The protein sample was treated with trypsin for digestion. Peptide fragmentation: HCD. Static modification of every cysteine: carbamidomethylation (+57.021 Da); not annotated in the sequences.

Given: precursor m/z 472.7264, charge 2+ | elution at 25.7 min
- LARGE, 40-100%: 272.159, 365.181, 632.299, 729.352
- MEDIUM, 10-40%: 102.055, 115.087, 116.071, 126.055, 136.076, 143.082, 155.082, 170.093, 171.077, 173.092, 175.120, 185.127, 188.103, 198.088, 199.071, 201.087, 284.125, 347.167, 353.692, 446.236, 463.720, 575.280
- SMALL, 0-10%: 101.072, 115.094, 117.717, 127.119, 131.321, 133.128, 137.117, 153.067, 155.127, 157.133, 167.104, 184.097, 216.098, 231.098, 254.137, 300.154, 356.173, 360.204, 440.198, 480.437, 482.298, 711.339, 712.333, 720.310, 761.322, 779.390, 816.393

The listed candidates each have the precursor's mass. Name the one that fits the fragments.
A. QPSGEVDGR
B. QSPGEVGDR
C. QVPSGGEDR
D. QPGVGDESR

Option B. b and y ions with a match: 6 for A, 9 for B, 2 for C and 2 for D.

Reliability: very strong
Fragment ions: 175.120 y1 | 347.167 y3 | 446.236 y4 | 575.280 y5 | 632.299 y6 | 729.352 y7 | 365.181 y7(2+) | 816.393 y8 | 216.098 b2 | 711.339 y7-H2O | 712.333 y7-NH3 | 356.173 y7-H2O(2+) | 198.088 b2-H2O | 199.071 b2-NH3 | 101.072 a1 | 188.103 a2 | 463.720 parent-H2O(2+) | 155.082 internal PG | 284.125 internal PGE | 102.055 imm. E